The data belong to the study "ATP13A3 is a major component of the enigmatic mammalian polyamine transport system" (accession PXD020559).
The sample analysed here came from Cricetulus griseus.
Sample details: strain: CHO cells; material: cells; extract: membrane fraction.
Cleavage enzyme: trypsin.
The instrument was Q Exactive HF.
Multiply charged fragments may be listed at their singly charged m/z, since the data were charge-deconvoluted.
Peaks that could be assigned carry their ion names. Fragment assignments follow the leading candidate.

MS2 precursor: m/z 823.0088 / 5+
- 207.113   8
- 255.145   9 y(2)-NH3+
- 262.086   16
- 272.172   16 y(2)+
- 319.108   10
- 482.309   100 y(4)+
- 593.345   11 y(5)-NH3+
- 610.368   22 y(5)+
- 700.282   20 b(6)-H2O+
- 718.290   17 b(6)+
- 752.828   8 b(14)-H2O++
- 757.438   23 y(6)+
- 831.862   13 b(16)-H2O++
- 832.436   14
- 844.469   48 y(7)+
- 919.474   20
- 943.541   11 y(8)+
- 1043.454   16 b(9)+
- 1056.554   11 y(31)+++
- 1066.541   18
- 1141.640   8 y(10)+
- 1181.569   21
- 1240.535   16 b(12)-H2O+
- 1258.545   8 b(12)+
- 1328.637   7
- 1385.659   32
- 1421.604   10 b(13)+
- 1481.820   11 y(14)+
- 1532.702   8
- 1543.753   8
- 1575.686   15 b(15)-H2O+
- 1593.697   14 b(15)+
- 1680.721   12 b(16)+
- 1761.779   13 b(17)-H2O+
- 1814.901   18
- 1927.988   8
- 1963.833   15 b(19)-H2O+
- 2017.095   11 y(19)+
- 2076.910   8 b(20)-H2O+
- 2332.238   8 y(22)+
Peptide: EHHGQEPEVGGTYTASVDSISTPLHGPVSPTVSFQPLPR
Confidence: probable, 90%
Precursor mass error: -0.2 ppm
Intensity explained: 72%
Taxon: Cricetulus griseus
Precursor neutral mass: 4110.008 Da